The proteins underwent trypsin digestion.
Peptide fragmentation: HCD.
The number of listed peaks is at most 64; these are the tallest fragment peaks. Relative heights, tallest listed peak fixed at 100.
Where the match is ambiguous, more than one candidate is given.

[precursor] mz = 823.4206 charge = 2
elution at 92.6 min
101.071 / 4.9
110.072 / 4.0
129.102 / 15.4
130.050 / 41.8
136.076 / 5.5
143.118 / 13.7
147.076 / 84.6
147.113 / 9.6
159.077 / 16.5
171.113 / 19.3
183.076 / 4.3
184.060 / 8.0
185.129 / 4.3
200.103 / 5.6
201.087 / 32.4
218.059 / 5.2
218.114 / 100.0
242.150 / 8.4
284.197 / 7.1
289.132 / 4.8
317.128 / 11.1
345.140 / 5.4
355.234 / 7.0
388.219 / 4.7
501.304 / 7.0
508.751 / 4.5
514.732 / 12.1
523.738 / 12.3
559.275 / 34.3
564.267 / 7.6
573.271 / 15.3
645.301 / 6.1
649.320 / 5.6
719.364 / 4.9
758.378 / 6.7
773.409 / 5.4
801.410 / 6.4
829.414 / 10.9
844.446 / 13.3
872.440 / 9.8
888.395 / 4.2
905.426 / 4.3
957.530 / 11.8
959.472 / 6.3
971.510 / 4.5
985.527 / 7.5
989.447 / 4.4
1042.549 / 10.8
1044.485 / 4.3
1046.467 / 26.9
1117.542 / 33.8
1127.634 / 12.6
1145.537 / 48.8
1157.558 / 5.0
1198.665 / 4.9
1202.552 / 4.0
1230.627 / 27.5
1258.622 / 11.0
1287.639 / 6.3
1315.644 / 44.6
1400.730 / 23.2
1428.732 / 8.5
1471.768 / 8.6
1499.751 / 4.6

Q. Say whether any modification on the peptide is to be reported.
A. Yes, modified as follows: deamidation on N3 and carbamidomethylation on C10.

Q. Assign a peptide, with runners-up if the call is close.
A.
#1 TGN[+0.9840]AGSRLAC[+57.0215]GVIGIAQ, probability 0.98

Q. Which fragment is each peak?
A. 147.08 y1 | 218.11 y2 | 388.22 y4 | 501.30 y5 | 159.08 b2 | 345.14 b4 | 645.30 b7 | 758.38 b8 | 829.41 b9 | 989.45 b10 | 1046.47 b11 | 523.74 b11 2+ | 1145.54 b12 | 573.27 b12 2+ | 1258.62 b13 | 1315.64 b14 | 1428.73 b15 | 1499.75 b16 | 130.05 y1-NH3 | 200.10 y2-H2O | 201.09 y2-NH3 | 514.73 b11-H2O 2+ | 564.27 b12-H2O 2+ | 649.32 b14-H2O 2+ | 1117.54 a12 | 1230.63 a13 | 1400.73 a15 | 1471.77 a16 | 143.12 internal IG-CO | 171.11 internal IG | 185.13 internal LA | 218.06 internal C[+57.0215]G | 242.15 internal GIA | 284.20 internal IGI | 317.13 internal C[+57.0215]GV | 355.23 internal IGIA | 101.07 Q immonium

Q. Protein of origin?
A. Superoxide dismutase [Cu-Zn] (Sod1, P08228), residues 138 to 154.

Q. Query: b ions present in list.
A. b2, b4, b7, b8, b9, b10, b11, b12, b13, b14, b15 and b16.